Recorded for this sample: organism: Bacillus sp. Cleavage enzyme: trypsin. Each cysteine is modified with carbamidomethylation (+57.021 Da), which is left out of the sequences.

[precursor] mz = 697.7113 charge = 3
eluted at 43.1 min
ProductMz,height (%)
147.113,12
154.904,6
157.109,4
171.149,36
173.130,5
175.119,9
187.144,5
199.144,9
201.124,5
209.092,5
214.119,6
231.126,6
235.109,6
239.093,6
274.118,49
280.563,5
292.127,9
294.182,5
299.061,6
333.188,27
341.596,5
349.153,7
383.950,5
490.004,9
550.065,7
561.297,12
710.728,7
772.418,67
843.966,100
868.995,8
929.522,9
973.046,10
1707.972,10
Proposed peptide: FSGLPKERVIGSGTTLDSAR, probability 0.90
Chemical formula: C90H151N27O30
Calculated monoisotopic mass: 2090.1120 Da
Precursor error: +0.0 ppm
Bonds covered: 6 of 19
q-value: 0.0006
Precursor neutral mass: 2090.112 Da
Residues whose order the peaks leave open: F1-S2, P5-T15, L16-D17, S18-A19
Marked peaks: y1 +R (175.119), y3 +SA (333.188), y5 +LD (561.297), y16^2+ (843.966), b2 +FS (235.109), b3 +G (292.127), y1-H2O (157.109), b3-H2O (274.118)